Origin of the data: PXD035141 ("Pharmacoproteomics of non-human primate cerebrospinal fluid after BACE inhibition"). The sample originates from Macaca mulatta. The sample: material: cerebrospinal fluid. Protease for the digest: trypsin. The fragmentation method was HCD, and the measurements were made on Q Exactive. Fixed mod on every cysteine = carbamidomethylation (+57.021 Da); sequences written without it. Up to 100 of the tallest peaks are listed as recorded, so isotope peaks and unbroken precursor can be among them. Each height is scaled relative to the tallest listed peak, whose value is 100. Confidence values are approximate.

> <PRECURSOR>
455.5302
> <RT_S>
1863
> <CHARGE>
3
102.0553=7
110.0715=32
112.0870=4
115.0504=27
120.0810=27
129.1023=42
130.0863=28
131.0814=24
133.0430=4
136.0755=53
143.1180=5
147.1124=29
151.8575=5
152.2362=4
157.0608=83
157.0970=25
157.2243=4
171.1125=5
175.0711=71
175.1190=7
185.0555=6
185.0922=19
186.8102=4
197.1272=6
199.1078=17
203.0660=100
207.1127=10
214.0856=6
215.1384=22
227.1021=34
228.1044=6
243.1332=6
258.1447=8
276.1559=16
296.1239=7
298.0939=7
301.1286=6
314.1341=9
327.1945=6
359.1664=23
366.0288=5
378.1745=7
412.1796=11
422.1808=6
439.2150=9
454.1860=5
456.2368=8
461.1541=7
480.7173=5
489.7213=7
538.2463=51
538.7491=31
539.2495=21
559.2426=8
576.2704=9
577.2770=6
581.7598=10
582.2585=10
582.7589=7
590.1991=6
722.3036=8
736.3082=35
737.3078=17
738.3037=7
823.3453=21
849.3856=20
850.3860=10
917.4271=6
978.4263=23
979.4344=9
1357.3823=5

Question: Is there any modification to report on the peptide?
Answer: No, there is none to report.

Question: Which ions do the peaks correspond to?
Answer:
147.1124 → y1
276.1559 → y2
439.2150 → y3
576.2704 → y4
736.3082 → y5
849.3856 → y6
978.4263 → y7
489.7213 → y7^2
538.2463 → y8^2
359.1664 → y8^3
581.7598 → y9^2
203.0660 → b2
129.1023 → y1-H2O
130.0863 → y1-NH3
258.1447 → y2-H2O
559.2426 → y4-NH3
480.7173 → y7-H2O^2
185.0555 → b2-H2O
175.0711 → a2
157.0970 → internal SP-CO
185.0922 → internal SP
199.1078 → internal PE-CO
215.1384 → internal EI-CO
227.1021 → internal PE
243.1332 → internal EI
296.1239 → internal SPE-H2O
298.0939 → internal CH
301.1286 → internal HY
314.1341 → internal SPE
590.1991 → internal CHYE
102.0553 → imm. E
110.0715 → imm. H
133.0430 → imm. C(cam)
136.0755 → imm. Y
228.1044 → internal PE iso1
538.7491 → y8^2 iso1
539.2495 → y8^2 iso2
577.2770 → y4 iso1
582.2585 → y9^2 iso1
582.7589 → y9^2 iso2
737.3078 → y5 iso1
850.3860 → y6 iso1
979.4344 → y7 iso1

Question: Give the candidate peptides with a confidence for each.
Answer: SDSPEICHYEK, very strong, 99%